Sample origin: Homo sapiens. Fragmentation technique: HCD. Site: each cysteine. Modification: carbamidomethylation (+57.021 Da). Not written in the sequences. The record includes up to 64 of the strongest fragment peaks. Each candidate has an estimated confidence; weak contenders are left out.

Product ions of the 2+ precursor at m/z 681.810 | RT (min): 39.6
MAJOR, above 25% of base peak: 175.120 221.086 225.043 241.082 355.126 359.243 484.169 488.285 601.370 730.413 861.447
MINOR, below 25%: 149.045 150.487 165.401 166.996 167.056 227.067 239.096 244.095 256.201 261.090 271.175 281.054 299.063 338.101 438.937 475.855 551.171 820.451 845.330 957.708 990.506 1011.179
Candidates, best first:
1) EDQEMELEALR	very likely, 90%
PTMs: none; Elemental formula: C55H91N15O23S; Calculated mass: 1361.6133 Da; Cleavages seen: 7 of 10; Protein match: RWD domain-containing protein 4 (RWDD4, Q6NW29); Organism: Homo sapiens; Order taken from the database: E1-Q3, A9-L10
Fragment annotation: y1 175.120, b2-H2O 227.067, int. DQ 244.095, int. EM 261.090, y2-NH3 271.175, b3-H2O 355.126, y3 359.243, b4-H2O 484.169, y4 488.285, y5 601.370, y6 730.413, y7 861.447, y8 990.506